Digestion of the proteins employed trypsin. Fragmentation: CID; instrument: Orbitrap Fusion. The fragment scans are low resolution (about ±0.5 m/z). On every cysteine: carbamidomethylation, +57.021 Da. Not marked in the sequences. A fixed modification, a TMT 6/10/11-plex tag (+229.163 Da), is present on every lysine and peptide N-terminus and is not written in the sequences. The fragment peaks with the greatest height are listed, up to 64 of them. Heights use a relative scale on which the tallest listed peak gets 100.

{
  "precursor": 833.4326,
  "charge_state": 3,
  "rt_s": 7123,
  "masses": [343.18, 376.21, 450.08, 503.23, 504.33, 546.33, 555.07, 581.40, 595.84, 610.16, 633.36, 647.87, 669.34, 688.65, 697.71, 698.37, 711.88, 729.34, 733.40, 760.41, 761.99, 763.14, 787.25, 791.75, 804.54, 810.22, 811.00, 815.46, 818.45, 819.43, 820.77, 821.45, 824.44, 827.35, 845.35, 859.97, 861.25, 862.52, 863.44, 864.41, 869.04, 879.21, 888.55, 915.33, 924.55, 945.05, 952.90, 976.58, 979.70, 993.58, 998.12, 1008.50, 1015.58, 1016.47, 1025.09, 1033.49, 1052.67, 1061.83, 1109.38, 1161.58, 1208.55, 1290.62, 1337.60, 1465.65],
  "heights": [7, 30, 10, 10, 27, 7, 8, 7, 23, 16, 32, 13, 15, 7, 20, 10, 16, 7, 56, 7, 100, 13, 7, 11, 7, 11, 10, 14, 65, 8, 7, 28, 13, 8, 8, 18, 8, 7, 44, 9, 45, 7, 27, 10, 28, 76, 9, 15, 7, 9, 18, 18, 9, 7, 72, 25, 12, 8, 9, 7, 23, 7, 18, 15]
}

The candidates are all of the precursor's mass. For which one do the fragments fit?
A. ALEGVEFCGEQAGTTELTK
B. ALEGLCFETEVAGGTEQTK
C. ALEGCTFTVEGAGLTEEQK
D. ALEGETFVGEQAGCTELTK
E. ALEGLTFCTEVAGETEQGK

Select C (ALEGCTFTVEGAGLTEEQK).

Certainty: 99%
Annotated peaks:
376.21  y1
504.33  y2
633.36  y3
863.44  y5
976.58  y6
1033.49  y7
1161.58  y9
581.40  y9++
1290.62  y10
760.41  b5
1008.50  b7
1109.38  b8
1208.55  b9
1337.60  b10
669.34  b10++
697.71  b11++
1465.65  b12
733.40  b12++
761.99  b13++
818.45  b14++
869.04  b15++
998.12  b17++
1061.83  b18++
845.35  y5-H2O
1015.58  y7-H2O
595.84  b9-H2O++
859.97  b15-H2O++
924.55  b16-H2O++
827.35  precursor-H2O+++
864.41  y5 13C